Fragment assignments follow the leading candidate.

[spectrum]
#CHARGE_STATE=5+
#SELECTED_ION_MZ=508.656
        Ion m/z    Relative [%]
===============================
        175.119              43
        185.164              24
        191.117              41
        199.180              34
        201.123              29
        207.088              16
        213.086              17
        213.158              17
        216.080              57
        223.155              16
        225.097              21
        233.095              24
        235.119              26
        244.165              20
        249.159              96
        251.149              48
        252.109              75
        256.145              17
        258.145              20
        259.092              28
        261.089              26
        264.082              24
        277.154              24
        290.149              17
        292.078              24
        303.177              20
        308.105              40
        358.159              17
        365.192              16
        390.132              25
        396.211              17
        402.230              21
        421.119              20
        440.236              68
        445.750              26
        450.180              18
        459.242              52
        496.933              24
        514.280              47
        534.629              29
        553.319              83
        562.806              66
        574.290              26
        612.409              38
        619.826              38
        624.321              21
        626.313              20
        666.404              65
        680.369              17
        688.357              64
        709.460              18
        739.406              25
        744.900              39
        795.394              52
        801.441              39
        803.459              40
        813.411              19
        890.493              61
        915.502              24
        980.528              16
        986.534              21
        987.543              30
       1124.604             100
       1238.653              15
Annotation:
175.12 y1
185.16 int(VL-CO)
207.09 int(HS-H2O)
213.16 int(VL)
223.16 int(LH-CO)
225.10 int(HS)
233.10 int(ME-CO)
235.12 int(PH)
251.15 int(LH)
252.11 int(HN)
259.09 int(EE)
261.09 int(ME)
264.08 int(C(cam)M-CO)
290.15 b3
292.08 int(C(cam)M)
303.18 y2
308.11 int(FC(cam))
358.16 int(EEV)
365.19 int(LHN)
390.13 int(MEE)
421.12 int(C(cam)ME)
440.24 y3
445.75 y7^2
450.18 b4
459.24 y11^3
496.93 y12^3
514.28 y8^2
534.63 y13^3
553.32 y4
562.81 y9^2
619.83 y10^2
666.40 y5
688.36 y11^2
744.90 y12^2
801.44 y13^2
803.46 y6
890.49 y7
915.50 y15^2
1124.60 y9
1238.65 y10
Sequence: AAFC(cam)MEEVLLHNPHSHLIHQR
Chance of being right: 0.99
Modifications: carbamidomethylation on C4
Chemical formula: C111H171N35O30S2
Calculated monoisotopic mass: 2538.2373 Da
Cleavages seen: 16 of 20
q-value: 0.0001
Order not shown by the fragments: A1-F3, M5-E6, E7-V8

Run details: The study covers Aedes aegypti and Dengue virus. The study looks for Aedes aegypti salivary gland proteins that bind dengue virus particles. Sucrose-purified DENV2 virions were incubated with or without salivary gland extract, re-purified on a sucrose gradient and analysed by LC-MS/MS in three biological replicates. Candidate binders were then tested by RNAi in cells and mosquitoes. The protease here was trypsin.